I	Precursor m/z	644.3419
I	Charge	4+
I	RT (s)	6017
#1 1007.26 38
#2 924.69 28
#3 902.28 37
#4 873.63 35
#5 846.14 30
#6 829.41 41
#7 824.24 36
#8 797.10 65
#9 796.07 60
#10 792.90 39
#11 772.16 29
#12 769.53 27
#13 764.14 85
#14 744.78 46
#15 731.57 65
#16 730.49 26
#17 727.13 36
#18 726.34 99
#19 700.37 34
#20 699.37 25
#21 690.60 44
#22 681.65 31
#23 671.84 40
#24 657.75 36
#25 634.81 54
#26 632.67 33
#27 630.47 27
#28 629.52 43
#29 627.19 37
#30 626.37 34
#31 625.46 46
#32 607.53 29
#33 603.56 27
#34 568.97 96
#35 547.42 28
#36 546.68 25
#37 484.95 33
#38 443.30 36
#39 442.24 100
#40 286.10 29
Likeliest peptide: DAVIYPILVEFTREVEEEPGLR (0.99)
Calculated mass: 2573.3377 Da; Precursor mass error: +0.3 ppm; Matched intensity: 52%; Cleavages seen: 13 of 21; Protein: Hypoxia up-regulated protein 1 (Hyou1, Q9JKR6); Residues whose order the peaks leave open: D1-A2, P6-I7, L8-V9, R13-E14, P19-R22
Assigned peaks:
- 286.10: b3
- 442.24: y4
- 443.30: y4 13C
- 607.53: y10^2
- 657.75: y11^2
- 671.84: y17^3
- 681.65: b12^2
- 700.37: y6
- 726.34: y18^3
- 731.57: y12^2
- 764.14: y19^3
- 796.07: y13^2
- 797.10: y20^3
- 824.24: b14^2
- 829.41: y7
- 873.63: b15^2
- 902.28: y15^2
- 1007.26: y17^2

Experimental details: Sample organism: Mus musculus. Experimental condition: material: pulmonary artery smooth muscle cells; treatment: hypoxia. Proteins were cut into peptides with trypsin. Tandem mass spectra were obtained on Orbitrap Fusion ETD. Low-resolution MS/MS; allow 0.5 m/z on fragment masses.